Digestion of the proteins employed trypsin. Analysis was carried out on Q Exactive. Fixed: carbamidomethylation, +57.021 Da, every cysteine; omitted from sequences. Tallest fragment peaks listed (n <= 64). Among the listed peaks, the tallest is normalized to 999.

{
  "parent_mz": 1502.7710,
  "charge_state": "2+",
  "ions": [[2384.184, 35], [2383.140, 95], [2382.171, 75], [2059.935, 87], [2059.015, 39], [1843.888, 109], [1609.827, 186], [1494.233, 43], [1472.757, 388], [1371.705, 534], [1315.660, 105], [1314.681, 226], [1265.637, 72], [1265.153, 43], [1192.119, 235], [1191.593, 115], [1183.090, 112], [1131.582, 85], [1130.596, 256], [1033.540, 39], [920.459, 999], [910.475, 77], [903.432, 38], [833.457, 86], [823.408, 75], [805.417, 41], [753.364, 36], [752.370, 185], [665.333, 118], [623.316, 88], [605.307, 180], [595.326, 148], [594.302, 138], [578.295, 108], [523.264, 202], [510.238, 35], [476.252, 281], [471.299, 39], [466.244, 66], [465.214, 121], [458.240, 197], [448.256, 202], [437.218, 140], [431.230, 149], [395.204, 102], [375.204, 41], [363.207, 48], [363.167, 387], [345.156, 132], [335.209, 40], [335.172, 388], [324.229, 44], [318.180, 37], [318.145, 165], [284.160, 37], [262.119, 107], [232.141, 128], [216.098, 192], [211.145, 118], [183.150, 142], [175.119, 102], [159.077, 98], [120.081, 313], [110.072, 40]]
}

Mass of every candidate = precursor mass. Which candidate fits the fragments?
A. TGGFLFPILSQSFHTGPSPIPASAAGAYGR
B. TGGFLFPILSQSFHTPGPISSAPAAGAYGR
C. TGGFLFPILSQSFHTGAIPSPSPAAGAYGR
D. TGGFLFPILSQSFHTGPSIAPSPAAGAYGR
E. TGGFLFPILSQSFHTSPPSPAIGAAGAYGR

Choice A (TGGFLFPILSQSFHTGPSPIPASAAGAYGR). The b and y ion matches total 25 for A, 22 for B, 22 for C, 23 for D and 21 for E.

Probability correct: 99%
Fragment annotation: 175.119 y1+ | 232.141 y2+ | 395.204 y3+ | 466.244 y4+ | 523.264 y5+ | 594.302 y6+ | 665.333 y7+ | 752.370 y8+ | 823.408 y9+ | 920.459 y10+ | 1033.540 y11+ | 1130.596 y12+ | 1314.681 y14+ | 1371.705 y15+ | 1472.757 y16+ | 1609.827 y17+ | 805.417 y17++ | 2059.015 y21+ | 1265.153 y25++ | 159.077 b2+ | 216.098 b3+ | 363.167 b4+ | 476.252 b5+ | 623.316 b6+ | 833.457 b8+ | 903.432 y10-NH3+ | 1183.090 y24-NH3++ | 345.156 b4-H2O+ | 458.240 b5-H2O+ | 605.307 b6-H2O+ | 335.172 a4+ | 448.256 a5+ | 595.326 a6+ | 183.150 int PI-CO | 211.145 int PI | 262.119 int GGF | 318.180 int GFL | 324.229 int PIL | 375.204 int GGFL | 471.299 int LFPI | 110.072 imm(H) | 120.081 imm(F)